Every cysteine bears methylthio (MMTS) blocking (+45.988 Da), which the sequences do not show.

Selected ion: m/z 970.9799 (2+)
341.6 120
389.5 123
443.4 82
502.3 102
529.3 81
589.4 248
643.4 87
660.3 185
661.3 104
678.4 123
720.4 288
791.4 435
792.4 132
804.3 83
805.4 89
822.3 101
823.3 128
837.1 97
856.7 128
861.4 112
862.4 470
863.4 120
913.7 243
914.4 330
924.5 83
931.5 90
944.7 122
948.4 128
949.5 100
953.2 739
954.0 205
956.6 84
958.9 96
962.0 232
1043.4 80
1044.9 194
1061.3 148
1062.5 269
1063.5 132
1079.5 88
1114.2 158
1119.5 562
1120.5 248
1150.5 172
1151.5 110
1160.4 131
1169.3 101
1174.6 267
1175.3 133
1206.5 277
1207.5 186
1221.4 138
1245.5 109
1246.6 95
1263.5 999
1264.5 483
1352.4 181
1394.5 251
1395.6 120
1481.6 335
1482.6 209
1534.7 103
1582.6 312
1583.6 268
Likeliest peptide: NPFTSMGSGSLAAMSILEK (prob. 99%)
Molecular formula: C83H137N21O28S2
Matched intensity: 73%
Protein match: proteasome endopeptidase complex (BEMITA_LOCUS11735, A0A9P0F885)
Residues: 161-179
Identified fragments: 502.3 = y4, 529.3 = b5-H2O, 589.4 = y5, 660.3 = b6-H2O, 661.3 = b6-H2O isotope, 678.4 = b6, 720.4 = y6, 791.4 = y7, 792.4 = y7 isotope, 804.3 = b8-H2O, 805.4 = b8-NH3, 822.3 = b8, 861.4 = b9-H2O, 862.4 = y8, 863.4 = y8 isotope, 914.4 = y18++, 948.4 = b10-H2O, 949.5 = b10-H2O isotope, 962.0 = precursor-H2O++, 1061.3 = b11-H2O, 1062.5 = y10, 1063.5 = y10 isotope, 1079.5 = b11, 1119.5 = y11, 1120.5 = y11 isotope, 1150.5 = b12, 1151.5 = b12 isotope, 1206.5 = y12, 1207.5 = y12 isotope, 1221.4 = b13, 1245.5 = y13-H2O, 1246.6 = y13-H2O isotope, 1263.5 = y13, 1264.5 = y13 isotope, 1352.4 = b14, 1394.5 = y14, 1395.6 = y14 isotope, 1481.6 = y15, 1482.6 = y15 isotope, 1534.7 = b16-H2O, 1582.6 = y16, 1583.6 = y16 isotope

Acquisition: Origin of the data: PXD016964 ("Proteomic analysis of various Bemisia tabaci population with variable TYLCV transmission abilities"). Sample source (organism): Bemisia tabaci. Sample details: material: whole adult insects; medium: cotton seedlings. Digestion protease: trypsin. The instrument used was LTQ Orbitrap Velos. Fragment tolerance: 0.5 m/z.